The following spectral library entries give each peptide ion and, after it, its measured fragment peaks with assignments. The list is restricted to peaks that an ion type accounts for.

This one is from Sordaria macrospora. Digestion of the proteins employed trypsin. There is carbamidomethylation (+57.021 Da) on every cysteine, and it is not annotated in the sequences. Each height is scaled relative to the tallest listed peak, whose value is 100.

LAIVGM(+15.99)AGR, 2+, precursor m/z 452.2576
m/z 72.082 (I=5) <Imm-V>; m/z 86.097 (I=100) <Imm-L/I>; m/z 157.134 (I=27) <a2>; m/z 175.119 (I=3) <y1>; m/z 185.128 (I=36) <b2>; m/z 185.165 (I=16) <internal IV-CO>; m/z 213.160 (I=7) <internal IV>; m/z 232.140 (I=1) <y2>;
m/z 298.212 (I=13) <b3>; m/z 303.176 (I=2) <y3>; m/z 303.655 (I=3) <y6^2>; m/z 360.197 (I=2) <y7^2>; m/z 386.212 (I=1) <y4-CH4SO>; m/z 443.236 (I=27) <y5-CH4SO>; m/z 450.214 (I=4) <y4>; m/z 507.234 (I=58) <y5>;
m/z 542.304 (I=30) <y6-CH4SO>; m/z 606.303 (I=39) <y6>; m/z 655.386 (I=14) <y7-CH4SO>; m/z 719.386 (I=14) <y7>; m/z 726.421 (I=4) <y8-CH4SO>; m/z 790.418 (I=5) <y8>
Reliability: 0.99

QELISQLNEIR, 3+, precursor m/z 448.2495
m/z 101.070 (I=14) <a1>; m/z 158.093 (I=4) <y1-NH3>; m/z 175.119 (I=19) <y1>; m/z 216.098 (I=6) <internal SQ>; m/z 240.097 (I=4) <b2-H2O>; m/z 244.094 (I=5) <internal NE>; m/z 258.108 (I=15) <b2>; m/z 271.176 (I=5) <y2-NH3>;
m/z 288.203 (I=38) <y2>; m/z 353.182 (I=11) <b3-H2O>; m/z 354.166 (I=8) <b3-NH3>; m/z 357.176 (I=4) <internal LNE>; m/z 371.192 (I=29) <b3>; m/z 399.236 (I=4) <y3-H2O>; m/z 417.245 (I=20) <y3>; m/z 466.266 (I=10) <b4-H2O>;
m/z 484.276 (I=14) <b4>; m/z 514.260 (I=15) <y4-NH3>; m/z 531.288 (I=100) <y4>; m/z 553.297 (I=9) <b5-H2O>; m/z 571.307 (I=5) <b5>; m/z 627.348 (I=6) <y5-NH3>; m/z 644.373 (I=39) <y5>; m/z 681.354 (I=5) <b6-H2O>;
m/z 699.365 (I=5) <b6>; m/z 755.404 (I=8) <y6-NH3>; m/z 859.461 (I=5) <y7>
Reliability: 0.99

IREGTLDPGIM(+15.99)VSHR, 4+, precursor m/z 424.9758
m/z 127.086 (I=3) <b2-NH3^2>; m/z 155.081 (I=18) <internal PG>; m/z 175.119 (I=15) <y1>; m/z 229.117 (I=6) <internal LD>; m/z 253.165 (I=13) <b2-NH3>; m/z 268.165 (I=8) <internal PGI>; m/z 270.109 (I=6) <internal DPG>; m/z 270.192 (I=7) <b2>;
m/z 312.177 (I=9) <y2>; m/z 323.161 (I=3) <y5^2>; m/z 379.702 (I=4) <y6^2>; m/z 383.191 (I=5) <internal LDPG>; m/z 399.208 (I=23) <y3>; m/z 415.199 (I=9) <internal PGIM(+15.99)>; m/z 456.256 (I=6) <b4>; m/z 498.279 (I=19) <y4>;
m/z 529.310 (I=13) <a5>; m/z 539.295 (I=28) <b5-H2O>; m/z 557.303 (I=50) <b5>; m/z 581.314 (I=29) <y5-CH4SO>; m/z 642.393 (I=11) <a6>; m/z 645.312 (I=23) <y5>; m/z 670.388 (I=18) <b6>; m/z 694.395 (I=6) <y6-CH4SO>;
m/z 751.421 (I=18) <y7-CH4SO>; m/z 758.394 (I=4) <y6>; m/z 767.399 (I=4) <b7-H2O>; m/z 785.414 (I=33) <b7>; m/z 815.417 (I=27) <y7>; m/z 848.467 (I=22) <y8-CH4SO>; m/z 912.469 (I=100) <y8>
Reliability: 0.99